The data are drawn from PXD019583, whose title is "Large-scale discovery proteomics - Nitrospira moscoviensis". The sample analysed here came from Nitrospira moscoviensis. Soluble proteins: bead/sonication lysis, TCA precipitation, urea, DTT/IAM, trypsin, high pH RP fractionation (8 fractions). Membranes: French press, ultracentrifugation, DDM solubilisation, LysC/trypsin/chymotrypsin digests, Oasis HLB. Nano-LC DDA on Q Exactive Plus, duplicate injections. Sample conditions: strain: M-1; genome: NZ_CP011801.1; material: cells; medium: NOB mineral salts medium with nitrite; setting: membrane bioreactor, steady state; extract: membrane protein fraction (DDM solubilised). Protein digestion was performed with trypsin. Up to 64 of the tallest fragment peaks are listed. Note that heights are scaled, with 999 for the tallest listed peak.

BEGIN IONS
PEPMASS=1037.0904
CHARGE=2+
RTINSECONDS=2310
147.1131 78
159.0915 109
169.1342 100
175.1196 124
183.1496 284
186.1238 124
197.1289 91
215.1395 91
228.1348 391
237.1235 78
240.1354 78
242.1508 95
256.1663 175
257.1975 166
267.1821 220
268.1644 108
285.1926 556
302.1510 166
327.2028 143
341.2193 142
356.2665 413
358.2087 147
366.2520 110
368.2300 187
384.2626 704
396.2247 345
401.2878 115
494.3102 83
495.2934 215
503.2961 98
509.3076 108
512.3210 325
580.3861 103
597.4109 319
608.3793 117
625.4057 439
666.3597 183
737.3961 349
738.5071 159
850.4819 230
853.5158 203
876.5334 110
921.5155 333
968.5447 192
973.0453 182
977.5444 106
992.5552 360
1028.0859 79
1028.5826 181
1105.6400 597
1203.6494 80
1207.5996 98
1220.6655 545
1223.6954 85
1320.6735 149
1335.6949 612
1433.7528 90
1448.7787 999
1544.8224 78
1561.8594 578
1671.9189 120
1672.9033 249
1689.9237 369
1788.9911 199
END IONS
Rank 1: KGVVQILDDLAALAYREAK
Posterior probability: 99%
Also possible: nothing close
Modifications: none
Molecular formula: C93H157N25O28
Calculated mass: 2072.1630 Da
Error: +1.6 ppm
Taxon: Nitrospira moscoviensis
Residues whose order the peaks leave open: R16-A18
Peak identities:
  147.1131 y1 +K
  503.2961 y4 +REA
  666.3597 y5 +Y
  737.3961 y6 +A
  850.4819 y7 +L
  921.5155 y8 +A
  992.5552 y9 +A
  1105.6400 y10 +L
  1220.6655 y11 +D
  1335.6949 y12 +D
  1448.7787 y13 +L
  1561.8594 y14 +I
  1689.9237 y15 +Q
  1788.9911 y16 +V
  973.0453 y18(2+) +GV
  186.1238 b2 +KG
  285.1926 b3 +V
  384.2626 b4 +V
  512.3210 b5 +Q
  625.4057 b6 +I
  853.5158 b8 +LD
  968.5447 b9 +D
  1223.6954 b12 +LAA
  1203.6494 y11-17
  1671.9189 y15-18
  1672.9033 y15-17
  267.1821 b3-18
  268.1644 b3-17
  366.2520 b4-18
  494.3102 b5-18
  495.2934 b5-17
  608.3793 b6-17
  257.1975 a3
  356.2665 a4
  597.4109 a6
  1028.0859 p-18(2+)
  1028.5826 p-17(2+)
  228.1348 int(VQ)
  242.1508 int(QI)
  256.1663 int(GVV)
  327.2028 int(VVQ)
  341.2193 int(VQI)